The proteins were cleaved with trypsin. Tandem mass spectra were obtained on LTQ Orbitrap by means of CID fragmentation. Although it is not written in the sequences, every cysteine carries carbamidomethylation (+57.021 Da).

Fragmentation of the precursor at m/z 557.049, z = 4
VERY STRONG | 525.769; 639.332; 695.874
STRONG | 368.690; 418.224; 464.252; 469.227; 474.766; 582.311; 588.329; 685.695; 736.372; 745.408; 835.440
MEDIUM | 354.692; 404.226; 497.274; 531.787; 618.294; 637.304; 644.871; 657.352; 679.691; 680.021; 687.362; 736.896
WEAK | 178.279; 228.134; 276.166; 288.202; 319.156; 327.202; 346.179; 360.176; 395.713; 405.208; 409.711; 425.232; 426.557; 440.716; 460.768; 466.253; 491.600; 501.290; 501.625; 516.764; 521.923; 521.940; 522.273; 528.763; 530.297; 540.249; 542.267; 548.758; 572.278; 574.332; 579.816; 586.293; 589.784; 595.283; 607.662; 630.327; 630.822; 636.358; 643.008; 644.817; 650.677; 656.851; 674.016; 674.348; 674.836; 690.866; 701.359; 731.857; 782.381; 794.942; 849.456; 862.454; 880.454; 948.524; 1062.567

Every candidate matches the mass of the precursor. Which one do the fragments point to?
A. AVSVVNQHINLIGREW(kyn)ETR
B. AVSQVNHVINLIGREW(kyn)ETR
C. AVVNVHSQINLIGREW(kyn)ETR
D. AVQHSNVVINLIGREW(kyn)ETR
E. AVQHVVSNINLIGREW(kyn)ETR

Answer D: AVQHSNVVINLIGREW(kyn)ETR. Number of matched b and y ions: 23 for A, 27 for B, 23 for C, 32 for D and 24 for E.

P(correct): 0.90
Assignments: 276.166 = y2+, 405.208 = y3+, 595.283 = y4+, 440.716 = y6++, 469.227 = y7++, 525.769 = y8++, 582.311 = y9++, 639.332 = y10++, 426.557 = y10+++, 695.874 = y11++, 464.252 = y11+++, 745.408 = y12++, 497.274 = y12+++, 794.942 = y13++, 530.297 = y13+++, 643.008 = y16+++, 685.695 = y17+++, 637.304 = b6+, 319.156 = b6++, 736.372 = b7+, 368.690 = b7++, 835.440 = b8+, 418.224 = b8++, 948.524 = b9+, 474.766 = b9++, 1062.567 = b10+, 531.787 = b10++, 588.329 = b11++, 644.871 = b12++, 501.290 = b14+++, 607.662 = b16+++, 650.677 = b17+++, 516.764 = y8-H2O++, 630.327 = y10-H2O++, 630.822 = y10-NH3++, 687.362 = y11-NH3++, 736.896 = y12-NH3++, 360.176 = b7-NH3++, 409.711 = b8-NH3++, 466.253 = b9-NH3++, 579.816 = b11-NH3++, 636.358 = b12-NH3++, 228.134 = VQ internal, 327.202 = VIN internal, 501.625 = b14+++ M+1